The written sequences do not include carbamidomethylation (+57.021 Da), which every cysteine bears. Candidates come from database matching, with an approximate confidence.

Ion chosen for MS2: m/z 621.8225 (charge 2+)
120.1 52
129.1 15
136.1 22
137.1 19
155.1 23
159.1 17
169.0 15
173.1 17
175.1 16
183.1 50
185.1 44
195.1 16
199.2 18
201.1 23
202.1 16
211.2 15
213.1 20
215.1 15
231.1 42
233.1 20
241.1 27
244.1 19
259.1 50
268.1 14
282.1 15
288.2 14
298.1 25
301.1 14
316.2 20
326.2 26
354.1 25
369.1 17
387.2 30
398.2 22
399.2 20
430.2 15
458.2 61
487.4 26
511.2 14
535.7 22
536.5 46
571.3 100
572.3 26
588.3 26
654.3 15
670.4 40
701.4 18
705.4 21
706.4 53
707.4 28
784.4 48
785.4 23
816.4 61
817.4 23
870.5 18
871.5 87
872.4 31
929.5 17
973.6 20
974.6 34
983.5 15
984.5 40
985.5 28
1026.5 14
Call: EELSNVLAAMR[+10.0083]
Estimated confidence: 0.99
Close rivals: -
Modifications: a heavy SILAC label on R11
Formula: C45[13C]6H89N11[15N]4O18S
Share of listed intensity explained: 42%
Bonds covered: 9 of 10
Observed mass: 1241.630 Da
Residues whose order the peaks leave open: none
Identified fragments: {"571.3": "y5", "871.5": "y8", "458.2": "y4", "259.1": "b2", "784.4": "y7", "185.1": "y1", "231.1": "a2", "984.5": "y9", "670.4": "y6", "872.4": "y8 isotope", "387.2": "y3", "985.5": "y9 isotope", "241.1": "b2-H2O", "572.3": "y5 isotope", "354.1": "b3-H2O", "298.1": "y2-H2O", "316.2": "y2", "369.1": "y3-H2O", "654.3": "b6-H2O"}

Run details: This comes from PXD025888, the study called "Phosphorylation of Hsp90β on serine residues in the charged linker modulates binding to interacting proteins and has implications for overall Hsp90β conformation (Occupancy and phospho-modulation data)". Sampled organism(s): Homo sapiens. The instrument was Orbitrap Fusion. The fragment scans are low resolution (about ±0.5 m/z).